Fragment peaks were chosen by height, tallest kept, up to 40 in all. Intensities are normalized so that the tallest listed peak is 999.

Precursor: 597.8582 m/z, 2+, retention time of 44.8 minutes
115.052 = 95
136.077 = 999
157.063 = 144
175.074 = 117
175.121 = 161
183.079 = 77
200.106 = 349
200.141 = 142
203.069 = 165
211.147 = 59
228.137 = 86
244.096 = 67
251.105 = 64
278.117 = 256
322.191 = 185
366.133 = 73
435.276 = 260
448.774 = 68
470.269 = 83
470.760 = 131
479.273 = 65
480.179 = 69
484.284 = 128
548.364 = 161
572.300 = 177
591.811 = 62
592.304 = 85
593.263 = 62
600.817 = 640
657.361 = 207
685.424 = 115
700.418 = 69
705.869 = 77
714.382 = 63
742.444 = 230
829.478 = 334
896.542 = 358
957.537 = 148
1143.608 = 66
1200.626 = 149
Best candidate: AQVPVQLINGR
Certainty: high
Other candidates: none
Modifications: none
Molecular formula: C52H91N17O15
Bond coverage: 4 of 10
Neutral mass: 1193.702 Da
Order not shown by the fragments: A1-Q2, P4-V5, Q6-G10
Ions assigned:
175.121	y1
183.079	b2-NH3
200.106	b2
448.774	y8++
700.418	y6
896.542	y8
Likely interfering peptide: SDYNLGGEQSGHIIFR (3+, m/z 598.30): b2 203.069, y2 322.191, b3 366.133, y3 435.276, b4 480.179, y4 548.364, b5 593.263, y5 685.424, y6 742.444, y7 829.478, y8 957.537, y10 1143.608, y11 1200.626

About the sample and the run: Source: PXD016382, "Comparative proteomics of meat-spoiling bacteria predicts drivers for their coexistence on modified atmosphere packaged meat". Recorded for this sample: material: bacterial cells; medium: meat simulation medium; time: exponential growth phase. Protease for the digest: trypsin. Note that the data were acquired on Q Exactive HF-X with HCD fragmentation.